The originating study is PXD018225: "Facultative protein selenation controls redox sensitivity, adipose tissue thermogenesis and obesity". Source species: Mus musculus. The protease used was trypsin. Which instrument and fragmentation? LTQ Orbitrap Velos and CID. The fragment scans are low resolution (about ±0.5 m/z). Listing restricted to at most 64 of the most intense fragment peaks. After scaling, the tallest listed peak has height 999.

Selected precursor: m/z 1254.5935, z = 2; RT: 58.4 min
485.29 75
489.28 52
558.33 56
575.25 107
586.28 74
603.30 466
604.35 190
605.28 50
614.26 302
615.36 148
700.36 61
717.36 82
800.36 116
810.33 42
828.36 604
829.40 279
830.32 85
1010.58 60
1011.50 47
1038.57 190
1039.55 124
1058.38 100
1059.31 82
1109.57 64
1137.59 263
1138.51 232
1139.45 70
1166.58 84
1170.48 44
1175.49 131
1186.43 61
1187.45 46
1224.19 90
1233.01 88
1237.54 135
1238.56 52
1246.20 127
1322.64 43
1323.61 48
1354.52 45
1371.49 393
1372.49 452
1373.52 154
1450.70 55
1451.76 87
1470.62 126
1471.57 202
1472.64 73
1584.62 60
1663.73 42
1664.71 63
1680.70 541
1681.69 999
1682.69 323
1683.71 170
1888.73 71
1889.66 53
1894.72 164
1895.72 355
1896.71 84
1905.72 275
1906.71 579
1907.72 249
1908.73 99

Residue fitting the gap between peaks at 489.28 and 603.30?
The spacing comes out at 114.02. That corresponds to asparagine (N), residue mass 114.04.

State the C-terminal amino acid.
Arginine (R)

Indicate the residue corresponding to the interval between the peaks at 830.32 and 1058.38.
Difference 228.06, in line with cysteine (C) with N-ethylmaleimide (residue mass 228.06).

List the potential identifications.
- [TMT6plex]-DSGNPQPLVNAQC[Nethylmaleimide]TDEFYR (confidence 0.99)

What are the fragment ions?
* 485.29 = y3
* 489.28 = b3
* 575.25 = a4
* 586.28 = b4-NH3
* 603.30 = b4
* 604.35 = b4 iso1
* 614.26 = y4
* 615.36 = y4 iso1
* 700.36 = b5
* 800.36 = a6
* 810.33 = b6-H2O
* 828.36 = b6
* 829.40 = b6 iso1
* 830.32 = y6
* 1038.57 = b8
* 1039.55 = b8 iso1
* 1058.38 = y7
* 1059.31 = y7 iso1
* 1109.57 = a9
* 1137.59 = b9
* 1138.51 = b9 iso1
* 1186.43 = y8
* 1187.45 = y8 iso1
* 1322.64 = b11
* 1354.52 = y10-NH3
* 1371.49 = y10
* 1450.70 = b12
* 1470.62 = y11
* 1663.73 = y13-NH3
* 1680.70 = y13
* 1888.73 = y15-NH3
* 1889.66 = y15-NH3 iso1
* 1894.72 = b15
* 1905.72 = y15

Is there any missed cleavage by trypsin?
Zero missed sites.

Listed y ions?
y3, y4, y6, y7, y8, y10, y11, y13 and y15.

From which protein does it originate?
Transient receptor potential cation channel subfamily V member 2 (Trpv2, Q9WTR1), residues 140 to 158.

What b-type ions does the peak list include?
b3, b4, b5, b6, b8, b9, b11, b12 and b15.